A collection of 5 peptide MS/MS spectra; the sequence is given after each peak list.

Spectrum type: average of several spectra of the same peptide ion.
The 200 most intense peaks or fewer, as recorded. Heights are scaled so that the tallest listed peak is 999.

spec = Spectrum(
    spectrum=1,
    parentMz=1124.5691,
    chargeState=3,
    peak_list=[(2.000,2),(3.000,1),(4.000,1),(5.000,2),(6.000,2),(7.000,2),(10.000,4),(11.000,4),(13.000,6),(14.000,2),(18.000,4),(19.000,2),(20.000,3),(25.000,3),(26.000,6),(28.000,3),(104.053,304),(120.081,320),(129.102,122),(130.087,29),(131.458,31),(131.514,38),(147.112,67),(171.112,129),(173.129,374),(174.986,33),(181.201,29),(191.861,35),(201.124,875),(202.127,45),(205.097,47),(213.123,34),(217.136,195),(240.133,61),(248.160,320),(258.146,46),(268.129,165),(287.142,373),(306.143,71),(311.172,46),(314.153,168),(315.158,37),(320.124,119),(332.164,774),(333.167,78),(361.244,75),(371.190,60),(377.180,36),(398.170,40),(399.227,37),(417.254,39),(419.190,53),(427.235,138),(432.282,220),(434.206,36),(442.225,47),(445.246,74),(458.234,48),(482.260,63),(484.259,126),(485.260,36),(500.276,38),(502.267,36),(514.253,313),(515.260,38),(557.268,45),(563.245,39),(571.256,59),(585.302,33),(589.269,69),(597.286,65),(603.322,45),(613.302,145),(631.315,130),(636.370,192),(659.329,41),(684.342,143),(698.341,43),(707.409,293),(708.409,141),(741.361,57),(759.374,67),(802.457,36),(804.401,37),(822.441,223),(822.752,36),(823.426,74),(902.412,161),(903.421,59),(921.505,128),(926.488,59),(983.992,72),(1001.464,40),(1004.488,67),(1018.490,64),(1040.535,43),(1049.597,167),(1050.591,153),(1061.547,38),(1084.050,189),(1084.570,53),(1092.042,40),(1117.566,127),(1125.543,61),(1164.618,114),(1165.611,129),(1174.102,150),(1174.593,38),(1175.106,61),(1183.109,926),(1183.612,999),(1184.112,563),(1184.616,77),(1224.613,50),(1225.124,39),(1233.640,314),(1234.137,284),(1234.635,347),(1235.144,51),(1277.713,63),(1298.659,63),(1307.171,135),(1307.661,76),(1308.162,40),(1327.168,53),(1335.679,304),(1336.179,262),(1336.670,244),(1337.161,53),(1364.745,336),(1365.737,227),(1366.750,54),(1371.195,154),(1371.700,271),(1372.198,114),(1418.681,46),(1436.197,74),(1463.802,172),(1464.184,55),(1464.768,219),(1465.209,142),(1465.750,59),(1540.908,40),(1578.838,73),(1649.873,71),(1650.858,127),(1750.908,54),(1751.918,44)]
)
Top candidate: SLMLGEAGFTPTSIDTTADVSLDKVDAGFAITK - 0.99
Mods: none; Order not fixed by the main ion series: S1-L2, P11-T12, G28-F29
Assignments:
104.053 imm(M)
120.081 imm(F)
129.102 y(1)-H2O
130.087 y(1)-NH3
147.112 y(1)
171.112 internal-LG
173.129 a(2)
201.124 b(2)
202.127 b(2) M+1
205.097 internal-GF
248.160 y(2)
306.143 internal-GFT
314.153 b(3)-H2O
315.158 b(3)-H2O M+1
332.164 b(3)
333.167 b(3) M+1
361.244 y(3)
371.190 internal-LGEA
377.180 internal-AGFT
399.227 internal-PTSI
417.254 a(4)
427.235 b(4)-H2O
432.282 y(4)
445.246 b(4)
484.259 b(5)-H2O
485.260 b(5)-H2O M+1
502.267 b(5)
514.253 internal-PTSID
515.260 internal-PTSID M+1
603.322 a(6)
613.302 b(6)-H2O
631.315 b(6)
636.370 y(6)
684.342 b(7)-H2O
707.409 y(7)
708.409 y(7) M+1
741.361 b(8)-H2O
759.374 b(8)
822.441 y(8)
921.505 y(9)
926.488 y(18)++
983.992 y(19)++
1040.535 y(20)++
1049.597 y(10)
1050.591 y(10) M+1
1084.050 y(21)++
1084.570 y(21)++ M+1
1164.618 y(11)
1165.611 y(11) M+1
1174.102 y(23)-H2O++
1174.593 y(23)-H2O++ M+1
1175.106 y(23)-H2O++ M+2
1183.109 y(23)++
1183.612 y(23)++ M+1
1184.112 y(23)++ M+2
1184.616 y(23)++ M+3
1224.613 y(24)-H2O++
1225.124 y(24)-H2O++ M+1
1233.640 y(24)++
1234.137 y(24)++ M+1
1234.635 y(24)++ M+2
1235.144 y(24)++ M+3
1277.713 y(12)
1298.659 y(25)-NH3++
1307.171 y(25)++
1307.661 y(25)++ M+1
1308.162 y(25)++ M+2
1327.168 y(26)-NH3++
1335.679 y(26)++
1336.179 y(26)++ M+1
1336.670 y(26)++ M+2
1337.161 y(26)++ M+3
1364.745 y(13)
1365.737 y(13) M+1
1366.750 y(13) M+2
1371.195 y(27)++
1371.700 y(27)++ M+1
1372.198 y(27)++ M+2
1463.802 y(14)
1578.838 y(15)
1649.873 y(16)
1650.858 y(16) M+1
1750.908 y(17)
1751.918 y(17) M+1

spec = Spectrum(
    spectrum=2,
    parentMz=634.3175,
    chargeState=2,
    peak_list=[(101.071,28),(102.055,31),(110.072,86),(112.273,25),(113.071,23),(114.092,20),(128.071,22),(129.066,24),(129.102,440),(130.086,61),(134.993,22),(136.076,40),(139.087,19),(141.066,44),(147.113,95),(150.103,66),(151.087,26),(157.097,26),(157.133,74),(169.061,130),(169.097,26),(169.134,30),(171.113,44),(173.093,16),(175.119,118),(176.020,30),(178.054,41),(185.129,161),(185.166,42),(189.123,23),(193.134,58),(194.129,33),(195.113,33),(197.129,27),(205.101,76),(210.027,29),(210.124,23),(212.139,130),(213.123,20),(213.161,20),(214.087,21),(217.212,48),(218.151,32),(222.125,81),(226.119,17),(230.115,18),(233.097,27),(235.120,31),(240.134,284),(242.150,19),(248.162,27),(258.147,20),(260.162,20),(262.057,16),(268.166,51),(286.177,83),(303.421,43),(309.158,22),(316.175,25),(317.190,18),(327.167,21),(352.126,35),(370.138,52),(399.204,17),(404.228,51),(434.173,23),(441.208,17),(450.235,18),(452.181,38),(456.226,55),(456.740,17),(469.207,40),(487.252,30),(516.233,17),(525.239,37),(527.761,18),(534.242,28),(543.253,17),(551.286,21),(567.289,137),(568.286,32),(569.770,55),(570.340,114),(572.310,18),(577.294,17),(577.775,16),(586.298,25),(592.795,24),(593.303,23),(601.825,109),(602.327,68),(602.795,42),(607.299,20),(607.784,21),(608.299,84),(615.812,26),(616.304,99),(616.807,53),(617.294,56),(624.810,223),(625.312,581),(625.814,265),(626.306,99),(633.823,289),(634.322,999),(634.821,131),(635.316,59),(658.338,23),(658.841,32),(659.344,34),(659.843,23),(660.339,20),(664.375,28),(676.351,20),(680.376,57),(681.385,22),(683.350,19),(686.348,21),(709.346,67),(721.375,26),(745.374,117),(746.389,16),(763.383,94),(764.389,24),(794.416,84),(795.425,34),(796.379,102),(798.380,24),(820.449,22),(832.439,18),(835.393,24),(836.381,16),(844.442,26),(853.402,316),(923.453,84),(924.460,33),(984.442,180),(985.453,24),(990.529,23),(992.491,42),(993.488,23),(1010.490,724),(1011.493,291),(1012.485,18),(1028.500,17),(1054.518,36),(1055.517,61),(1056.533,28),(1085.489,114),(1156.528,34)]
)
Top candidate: [+42.0106]-SKSENLYSAAR - 0.99
Mods: acetylation on the N-terminus; Order not fixed by the main ion series: S1-K2
Assignments:
102.055 a(1)
136.076 imm(Y)
175.119 y(1)
230.115 internal-SAA
240.134 b(2)-H2O
258.147 b(2)
317.190 y(3)
327.167 b(3)-H2O
404.228 y(4)
567.289 y(5)
568.286 y(5) M+1
625.312 precursor-H2O++
625.814 precursor-H2O++ M+1
626.306 precursor-H2O++ M+2
634.322 precursor++
634.821 precursor++ M+1
635.316 precursor++ M+2
680.376 y(6)
681.385 y(6) M+1
794.416 y(7)
795.425 y(7) M+1
923.453 y(8)
924.460 y(8) M+1
1010.490 y(9)
1011.493 y(9) M+1
1012.485 y(9) M+2

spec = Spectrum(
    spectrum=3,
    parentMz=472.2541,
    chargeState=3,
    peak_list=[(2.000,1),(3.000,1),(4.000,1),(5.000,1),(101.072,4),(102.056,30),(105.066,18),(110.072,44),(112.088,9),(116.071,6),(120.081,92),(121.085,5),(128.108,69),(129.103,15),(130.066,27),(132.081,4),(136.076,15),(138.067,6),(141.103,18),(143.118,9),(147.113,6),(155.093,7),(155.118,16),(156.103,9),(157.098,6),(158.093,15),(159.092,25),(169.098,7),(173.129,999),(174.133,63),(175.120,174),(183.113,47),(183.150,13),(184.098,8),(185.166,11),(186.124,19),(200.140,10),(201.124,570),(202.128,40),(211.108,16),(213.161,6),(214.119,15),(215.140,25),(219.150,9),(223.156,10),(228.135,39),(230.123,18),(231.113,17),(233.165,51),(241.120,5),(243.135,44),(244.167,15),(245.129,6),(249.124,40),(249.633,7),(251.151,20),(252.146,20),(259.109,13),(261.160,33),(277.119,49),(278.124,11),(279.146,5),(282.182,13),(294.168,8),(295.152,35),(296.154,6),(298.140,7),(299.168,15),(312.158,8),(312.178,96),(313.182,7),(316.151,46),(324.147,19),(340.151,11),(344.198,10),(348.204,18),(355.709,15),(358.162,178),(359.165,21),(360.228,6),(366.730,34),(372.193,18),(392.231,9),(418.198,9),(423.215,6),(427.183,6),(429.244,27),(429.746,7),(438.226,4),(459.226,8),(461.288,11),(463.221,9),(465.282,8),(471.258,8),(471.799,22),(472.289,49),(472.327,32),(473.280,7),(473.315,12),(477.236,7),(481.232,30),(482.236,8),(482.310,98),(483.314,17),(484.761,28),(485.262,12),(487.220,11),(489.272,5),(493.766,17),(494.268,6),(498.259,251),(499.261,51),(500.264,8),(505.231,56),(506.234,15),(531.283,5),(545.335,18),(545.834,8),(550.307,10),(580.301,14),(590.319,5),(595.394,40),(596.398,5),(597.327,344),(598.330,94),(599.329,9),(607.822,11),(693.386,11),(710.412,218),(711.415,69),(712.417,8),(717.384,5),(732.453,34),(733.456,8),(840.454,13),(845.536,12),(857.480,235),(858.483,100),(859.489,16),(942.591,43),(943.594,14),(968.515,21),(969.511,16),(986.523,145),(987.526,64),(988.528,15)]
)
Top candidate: SIDLEFIVWHR - 0.99
Mods: none; Order not fixed by the main ion series: S1-I2
Assignments:
102.056 imm(E)
110.072 imm(H)
112.088 imm(R-NH3)
120.081 imm(F)
121.085 imm(F) M+1
158.093 y(1)-NH3
159.092 imm(W)
173.129 a(2)
174.133 a(2) M+1
175.120 y(1)
183.113 b(2)-H2O
185.166 internal-IV-CO
201.124 b(2)
202.128 b(2) M+1
213.161 internal-IV
215.140 internal-LE-CO
233.165 internal-FI-CO
241.120 y(3)-NH3++
243.135 internal-LE
249.124 internal-EF-CO
249.633 y(3)++
259.109 internal-EF-H2O
261.160 internal-FI
277.119 internal-EF
278.124 internal-EF M+1
294.168 y(2)-H2O
295.152 y(2)-NH3
296.154 internal-WH-CO
298.140 b(3)-H2O
299.168 y(4)++
312.178 y(2)
313.182 y(2) M+1
316.151 b(3)
324.147 internal-WH
340.151 internal-DLE-H2O
355.709 y(5)++
358.162 internal-DLE
359.165 internal-DLE M+1
360.228 internal-FIV
423.215 internal-VWH
481.232 y(3)-NH3
482.236 y(3)-NH3 M+1
484.761 y(7)-H2O++
485.262 y(7)-H2O++ M+1
489.272 internal-EFIV
493.766 y(7)++
494.268 y(7)++ M+1
498.259 y(3)
499.261 y(3) M+1
500.264 y(3) M+2
505.231 internal-DLEF
506.234 internal-DLEF M+1
550.307 y(8)++
580.301 y(4)-NH3
597.327 y(4)
598.330 y(4) M+1
599.329 y(4) M+2
607.822 y(9)++
693.386 y(5)-NH3
710.412 y(5)
711.415 y(5) M+1
712.417 y(5) M+2
840.454 y(6)-NH3
857.480 y(6)
858.483 y(6) M+1
859.489 y(6) M+2
968.515 y(7)-H2O
969.511 y(7)-H2O M+1
986.523 y(7)
987.526 y(7) M+1
988.528 y(7) M+2

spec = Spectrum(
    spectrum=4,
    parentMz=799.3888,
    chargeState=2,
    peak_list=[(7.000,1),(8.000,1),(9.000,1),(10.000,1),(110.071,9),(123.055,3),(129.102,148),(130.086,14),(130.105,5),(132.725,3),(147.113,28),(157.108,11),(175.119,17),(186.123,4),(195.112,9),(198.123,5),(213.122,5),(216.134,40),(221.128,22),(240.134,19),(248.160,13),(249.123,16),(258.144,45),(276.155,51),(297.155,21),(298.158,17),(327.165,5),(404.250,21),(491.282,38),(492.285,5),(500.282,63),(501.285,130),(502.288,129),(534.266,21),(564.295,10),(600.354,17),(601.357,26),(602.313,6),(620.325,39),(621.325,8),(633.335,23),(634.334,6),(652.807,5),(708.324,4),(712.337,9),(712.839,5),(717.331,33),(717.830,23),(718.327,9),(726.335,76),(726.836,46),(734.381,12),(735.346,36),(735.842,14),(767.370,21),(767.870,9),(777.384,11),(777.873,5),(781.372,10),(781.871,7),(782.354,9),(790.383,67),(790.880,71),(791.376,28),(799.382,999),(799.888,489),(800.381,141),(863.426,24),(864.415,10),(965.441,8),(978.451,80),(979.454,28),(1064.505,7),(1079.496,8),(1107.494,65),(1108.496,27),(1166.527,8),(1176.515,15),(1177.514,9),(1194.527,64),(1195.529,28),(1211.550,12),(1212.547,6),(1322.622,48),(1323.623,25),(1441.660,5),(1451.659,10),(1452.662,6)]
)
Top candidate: RTFEVTEDESKEK - 0.99
Mods: none; Order not fixed by the main ion series: T2-E4
Assignments:
129.102 y(1)-H2O
130.086 y(1)-NH3
130.105 y(1)-H2O M+1
147.113 y(1)
198.123 internal-SK-H2O
216.134 internal-SK
221.128 internal-TF-CO
249.123 internal-TF
258.144 y(2)-H2O
276.155 y(2)
404.250 y(3)
491.282 y(4)
492.285 y(4) M+1
534.266 b(4)
602.313 y(5)-H2O
620.325 y(5)
621.325 y(5) M+1
633.335 b(5)
634.334 b(5) M+1
652.807 b(11)-H2O++
712.337 y(12)-H2O++
712.839 y(12)-H2O++ M+1
726.335 b(12)++
726.836 b(12)++ M+1
734.381 b(6)
735.346 y(6)
790.383 precursor-H2O++
790.880 precursor-NH3++
791.376 precursor-NH3++ M+1
799.382 precursor++
799.888 precursor++ M+1
800.381 precursor++ M+2
863.426 b(7)
864.415 b(7) M+1
965.441 y(8)
978.451 b(8)
979.454 b(8) M+1
1064.505 y(9)
1079.496 a(9)
1107.494 b(9)
1108.496 b(9) M+1
1166.527 a(10)
1176.515 b(10)-H2O
1177.514 b(10)-H2O M+1
1194.527 b(10)
1195.529 b(10) M+1
1322.622 b(11)
1323.623 b(11) M+1
1441.660 y(12)
1451.659 b(12)
1452.662 b(12) M+1

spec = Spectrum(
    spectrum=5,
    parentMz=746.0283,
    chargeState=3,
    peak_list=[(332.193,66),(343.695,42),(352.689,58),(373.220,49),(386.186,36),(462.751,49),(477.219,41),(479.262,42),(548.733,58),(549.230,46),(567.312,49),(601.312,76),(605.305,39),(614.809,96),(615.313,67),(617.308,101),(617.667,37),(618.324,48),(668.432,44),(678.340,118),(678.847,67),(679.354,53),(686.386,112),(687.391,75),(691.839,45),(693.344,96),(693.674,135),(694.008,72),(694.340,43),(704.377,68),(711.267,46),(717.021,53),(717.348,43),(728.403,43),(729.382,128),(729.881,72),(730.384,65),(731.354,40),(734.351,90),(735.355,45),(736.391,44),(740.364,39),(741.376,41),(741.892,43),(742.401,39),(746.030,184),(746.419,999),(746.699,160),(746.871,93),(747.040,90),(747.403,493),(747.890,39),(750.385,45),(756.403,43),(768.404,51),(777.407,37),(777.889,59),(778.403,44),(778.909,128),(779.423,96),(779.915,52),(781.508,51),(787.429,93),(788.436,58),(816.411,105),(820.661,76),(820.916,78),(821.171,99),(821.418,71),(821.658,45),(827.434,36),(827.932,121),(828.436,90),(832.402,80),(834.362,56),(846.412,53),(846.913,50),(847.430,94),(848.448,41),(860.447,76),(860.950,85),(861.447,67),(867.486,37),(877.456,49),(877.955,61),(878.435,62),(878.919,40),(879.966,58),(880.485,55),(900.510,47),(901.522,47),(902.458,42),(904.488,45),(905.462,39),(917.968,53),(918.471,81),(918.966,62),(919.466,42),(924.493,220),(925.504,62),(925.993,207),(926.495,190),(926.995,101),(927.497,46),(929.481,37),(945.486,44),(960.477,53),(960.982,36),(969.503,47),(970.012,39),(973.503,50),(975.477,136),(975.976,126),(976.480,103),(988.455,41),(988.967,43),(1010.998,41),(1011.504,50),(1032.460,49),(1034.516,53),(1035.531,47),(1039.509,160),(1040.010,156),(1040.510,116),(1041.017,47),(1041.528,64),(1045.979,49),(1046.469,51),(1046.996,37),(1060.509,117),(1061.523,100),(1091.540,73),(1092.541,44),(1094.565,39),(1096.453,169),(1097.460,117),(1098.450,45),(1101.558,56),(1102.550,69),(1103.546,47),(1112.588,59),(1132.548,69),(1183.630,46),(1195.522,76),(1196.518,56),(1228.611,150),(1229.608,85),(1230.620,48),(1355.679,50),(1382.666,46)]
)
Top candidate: SAGADDYVTKPFHIEEVMAR - 0.99
Mods: none; Order not fixed by the main ion series: T9-K10, P11-H13, E16-R20
Assignments:
605.305 y(5)
614.809 y(10)++
615.313 y(10)++ M+1
693.344 y(18)+++
693.674 y(18)+++ M+1
694.008 y(18)+++ M+2
694.340 y(18)+++ M+3
717.021 y(19)+++
717.348 y(19)+++ M+1
729.382 y(12)++
729.881 y(12)++ M+1
730.384 y(12)++ M+2
734.351 y(6)
735.355 y(6) M+1
740.364 precursor-NH3+++
746.030 precursor+++
778.909 y(13)++
779.423 y(13)++ M+1
779.915 y(13)++ M+2
816.411 b(15)++
847.430 y(7)
848.448 y(7) M+1
860.447 y(14)++
860.950 y(14)++ M+1
861.447 y(14)++ M+2
917.968 y(15)++
918.471 y(15)++ M+1
918.966 y(15)++ M+2
919.466 y(15)++ M+3
975.477 y(16)++
975.976 y(16)++ M+1
976.480 y(16)++ M+2
1010.998 y(17)++
1011.504 y(17)++ M+1
1039.509 y(18)++
1040.010 y(18)++ M+1
1040.510 y(18)++ M+2
1041.017 y(18)++ M+3
1228.611 y(10)
1229.608 y(10) M+1
1230.620 y(10) M+2

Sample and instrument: Source organism: Escherichia coli. Spectra were acquired by HCD fragmentation.